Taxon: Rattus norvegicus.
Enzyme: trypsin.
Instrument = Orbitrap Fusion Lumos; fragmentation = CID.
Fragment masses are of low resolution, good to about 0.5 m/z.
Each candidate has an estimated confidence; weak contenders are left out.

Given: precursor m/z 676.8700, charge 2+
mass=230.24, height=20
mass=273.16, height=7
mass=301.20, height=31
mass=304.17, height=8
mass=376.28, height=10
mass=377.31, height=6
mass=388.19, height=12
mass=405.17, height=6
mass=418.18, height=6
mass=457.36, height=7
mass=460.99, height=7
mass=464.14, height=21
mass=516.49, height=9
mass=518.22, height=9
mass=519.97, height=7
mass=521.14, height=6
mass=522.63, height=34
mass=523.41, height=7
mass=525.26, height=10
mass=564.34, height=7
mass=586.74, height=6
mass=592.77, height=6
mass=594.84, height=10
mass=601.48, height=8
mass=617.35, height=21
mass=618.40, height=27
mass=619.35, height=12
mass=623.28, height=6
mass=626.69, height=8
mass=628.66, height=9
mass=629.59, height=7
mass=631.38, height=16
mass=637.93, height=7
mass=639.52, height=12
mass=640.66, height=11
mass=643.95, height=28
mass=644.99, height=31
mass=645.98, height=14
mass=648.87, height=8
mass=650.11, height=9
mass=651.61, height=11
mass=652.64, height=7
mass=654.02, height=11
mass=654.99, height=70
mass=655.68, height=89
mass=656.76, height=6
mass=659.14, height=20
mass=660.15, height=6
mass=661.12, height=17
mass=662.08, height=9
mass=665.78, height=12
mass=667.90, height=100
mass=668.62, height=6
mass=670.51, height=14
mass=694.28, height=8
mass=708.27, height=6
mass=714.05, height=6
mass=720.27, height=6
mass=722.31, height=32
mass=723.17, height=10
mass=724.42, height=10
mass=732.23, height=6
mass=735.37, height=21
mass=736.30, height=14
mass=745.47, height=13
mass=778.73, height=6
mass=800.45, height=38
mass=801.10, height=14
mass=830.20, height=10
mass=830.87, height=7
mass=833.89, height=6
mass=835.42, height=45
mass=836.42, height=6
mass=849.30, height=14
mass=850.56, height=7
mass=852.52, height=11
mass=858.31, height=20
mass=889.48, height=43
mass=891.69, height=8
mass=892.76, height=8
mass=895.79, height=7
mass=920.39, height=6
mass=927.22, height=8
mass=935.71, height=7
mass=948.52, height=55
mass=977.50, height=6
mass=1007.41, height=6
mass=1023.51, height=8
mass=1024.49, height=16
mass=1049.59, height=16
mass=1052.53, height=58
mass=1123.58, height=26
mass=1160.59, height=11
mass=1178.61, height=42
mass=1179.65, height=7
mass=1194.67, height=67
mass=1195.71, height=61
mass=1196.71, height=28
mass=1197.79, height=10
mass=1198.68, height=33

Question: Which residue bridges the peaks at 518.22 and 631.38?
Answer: gap=113.16; residue=leucine or isoleucine (L/I); residue mass=113.08

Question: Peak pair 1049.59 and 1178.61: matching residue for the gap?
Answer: Gap 129.02: glutamate (E), residue mass 129.04.

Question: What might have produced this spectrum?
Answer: [+229.1629]-AYGSNLLTER, 99%

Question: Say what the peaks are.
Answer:
| m/z | ion |
|---|---|
| 273.16 | a1 |
| 301.20 | b1 |
| 304.17 | y2 |
| 388.19 | y3-NH3 |
| 405.17 | y3 |
| 464.14 | b2 |
| 518.22 | y4 |
| 631.38 | y5 |
| 667.90 | precursor-H2O²⁺ |
| 722.31 | b5 |
| 723.17 | b5+i |
| 745.47 | y6 |
| 835.42 | b6 |
| 836.42 | b6+i |
| 889.48 | y8 |
| 948.52 | b7 |
| 1049.59 | b8 |
| 1052.53 | y9 |
| 1160.59 | b9-H2O |
| 1178.61 | b9 |
| 1179.65 | b9+i |